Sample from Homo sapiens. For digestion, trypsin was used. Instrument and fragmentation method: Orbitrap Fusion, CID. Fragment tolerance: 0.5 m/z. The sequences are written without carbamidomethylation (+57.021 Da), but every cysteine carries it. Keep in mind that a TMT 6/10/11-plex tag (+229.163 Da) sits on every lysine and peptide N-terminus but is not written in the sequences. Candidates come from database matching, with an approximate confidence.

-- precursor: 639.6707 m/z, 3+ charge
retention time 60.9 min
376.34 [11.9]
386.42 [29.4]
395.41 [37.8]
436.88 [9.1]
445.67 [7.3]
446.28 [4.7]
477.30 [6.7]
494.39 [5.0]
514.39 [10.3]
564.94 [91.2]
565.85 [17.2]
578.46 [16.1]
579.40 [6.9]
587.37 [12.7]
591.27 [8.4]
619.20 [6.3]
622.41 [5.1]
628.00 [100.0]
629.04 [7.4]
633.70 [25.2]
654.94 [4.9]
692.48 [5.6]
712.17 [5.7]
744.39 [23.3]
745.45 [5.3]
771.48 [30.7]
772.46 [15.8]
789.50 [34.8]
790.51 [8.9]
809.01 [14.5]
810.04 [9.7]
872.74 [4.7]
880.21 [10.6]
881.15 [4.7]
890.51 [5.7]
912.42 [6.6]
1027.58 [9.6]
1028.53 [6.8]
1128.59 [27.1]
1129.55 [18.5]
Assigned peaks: y1 376.34; y2 477.30; y3 591.27; y4 692.48; y5 789.50; y5^2 395.41; y6 890.51; y9^2 587.37; b5 744.39; b7 912.42; b8 1027.58; b9 1128.59; b9^2 564.94; b13^2 771.48; y7-H2O^2 494.39; y9-H2O^2 578.46; b11-H2O^2 654.94; a3 or b8^2 514.39; precursor-H2O^3 633.70; b5 iso1 745.45; y5 iso1 790.51; b8 iso1 1028.53; b9 iso1 1129.55
Match: SPQSDPADTPTNTK - 99%
Mods: only the fixed ones
Theoretical neutral mass: 1915.9893 Da
Precursor error: +0.5 ppm
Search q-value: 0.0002
Protein match: Proliferation marker protein Ki-67 (MKI67, P46013)
Protein positions: 1861-1874
Species: Homo sapiens
Neutral mass: 1915.990 Da
Stretches of unproven order: S1-D5, P6-A7